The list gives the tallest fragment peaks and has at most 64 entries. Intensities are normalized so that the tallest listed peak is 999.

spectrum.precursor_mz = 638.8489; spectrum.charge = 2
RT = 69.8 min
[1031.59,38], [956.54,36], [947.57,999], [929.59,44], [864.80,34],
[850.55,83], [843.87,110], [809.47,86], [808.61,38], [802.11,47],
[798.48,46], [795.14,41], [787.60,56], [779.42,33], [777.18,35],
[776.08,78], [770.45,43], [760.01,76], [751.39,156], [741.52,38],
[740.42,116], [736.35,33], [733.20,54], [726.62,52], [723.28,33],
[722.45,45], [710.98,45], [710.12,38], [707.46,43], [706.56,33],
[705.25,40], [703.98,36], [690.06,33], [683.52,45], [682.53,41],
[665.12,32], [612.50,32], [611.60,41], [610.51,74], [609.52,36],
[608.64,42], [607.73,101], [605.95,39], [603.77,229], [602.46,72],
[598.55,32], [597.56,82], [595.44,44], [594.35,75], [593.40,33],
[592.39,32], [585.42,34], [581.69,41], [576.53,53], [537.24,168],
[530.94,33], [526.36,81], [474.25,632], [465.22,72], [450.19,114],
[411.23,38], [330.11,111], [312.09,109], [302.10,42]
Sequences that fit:
  [Formyl]-TSIPVLTSFGAR, 0.85
  something unlisted, 0.15
Modified residues: formylation on the N-terminus; Molecular formula: C57H93N15O18; Precursor error: +0.7 ppm; Explained intensity: 54%; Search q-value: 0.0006; Stretches of unproven order: T1-I3, L6-T7, F9-G10, A11-R12
Peak annotations: y4 (450.19), y5 (537.24), y7 (751.39), y8 (850.55), y9 (947.57), y9^2+ (474.25), b3 (330.11), b5 (526.36), b7 (740.42), b10 (1031.59), y9-18 (929.59), b3-18 (312.09), b7-18 (722.45), b8-18 (809.47), b9-18 (956.54), a3 (302.10), b7 iso1 (741.52)

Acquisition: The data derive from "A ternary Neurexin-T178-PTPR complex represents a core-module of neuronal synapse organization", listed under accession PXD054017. Species listed for the study: Mus musculus and Rattus norvegicus. The sample: material: brain membrane fraction; treatment: affinity purification with anti-RTN4R; method: Orbitrap Elite, CID top10. enzyme=trypsin. Fragment masses are of low resolution, good to about 0.5 m/z.